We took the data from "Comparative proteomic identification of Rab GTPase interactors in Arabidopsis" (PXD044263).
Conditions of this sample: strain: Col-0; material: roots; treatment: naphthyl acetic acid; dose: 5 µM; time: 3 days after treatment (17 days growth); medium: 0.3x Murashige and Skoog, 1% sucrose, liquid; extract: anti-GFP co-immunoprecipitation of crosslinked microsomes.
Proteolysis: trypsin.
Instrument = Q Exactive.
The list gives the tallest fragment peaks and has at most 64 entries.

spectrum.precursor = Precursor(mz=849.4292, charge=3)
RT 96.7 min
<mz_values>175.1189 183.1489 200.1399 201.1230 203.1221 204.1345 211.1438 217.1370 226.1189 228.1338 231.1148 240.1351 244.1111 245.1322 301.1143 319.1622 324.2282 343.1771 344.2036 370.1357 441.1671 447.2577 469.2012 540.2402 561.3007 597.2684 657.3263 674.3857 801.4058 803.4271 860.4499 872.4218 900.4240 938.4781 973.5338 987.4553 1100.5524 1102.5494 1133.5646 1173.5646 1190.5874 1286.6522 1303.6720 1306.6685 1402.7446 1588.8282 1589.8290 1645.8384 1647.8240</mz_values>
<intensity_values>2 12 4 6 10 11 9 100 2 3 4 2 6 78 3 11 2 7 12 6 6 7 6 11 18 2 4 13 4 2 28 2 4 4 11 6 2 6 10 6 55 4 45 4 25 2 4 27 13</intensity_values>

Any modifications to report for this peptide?
Yes - carbamidomethylation on C16.

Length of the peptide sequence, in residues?
Residue count: 25.

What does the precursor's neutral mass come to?
Take the m/z, subtract 1.00728, multiply what remains by 3, and you get 2545.266 Da.

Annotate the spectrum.
204.13 = y2; 319.16 = y3; 447.26 = y4; 561.30 = y5; 674.39 = y6; 803.43 = y7; 860.45 = y8; 973.53 = y9; 1133.56 = y10; 1190.59 = y11; 1303.67 = y12; 1402.74 = y13; 1588.83 = y14; 1645.84 = y15; 245.13 = b2; 344.20 = b3; 1173.56 = y11-NH3; 1286.65 = y12-NH3; 217.14 = a2; 200.14 = int LN-CO; 201.12 = int TV; 203.12 = int MV-CO; 228.13 = int LN; 231.11 = int MV; 244.11 = int GW; 301.11 = int AGGD; 343.18 = int VGW

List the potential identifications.
IMVAGGDGTVGWVLGC(+57.02)LGELNKDGK
Match confidence: 0.99

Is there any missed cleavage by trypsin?
1 found, after K22.

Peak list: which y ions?
y2, y3, y4, y5, y6, y7, y8, y9, y10, y11, y12, y13, y14 and y15.

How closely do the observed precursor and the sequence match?
With a calculated m/z of 849.4296, the error comes to -0.4 ppm.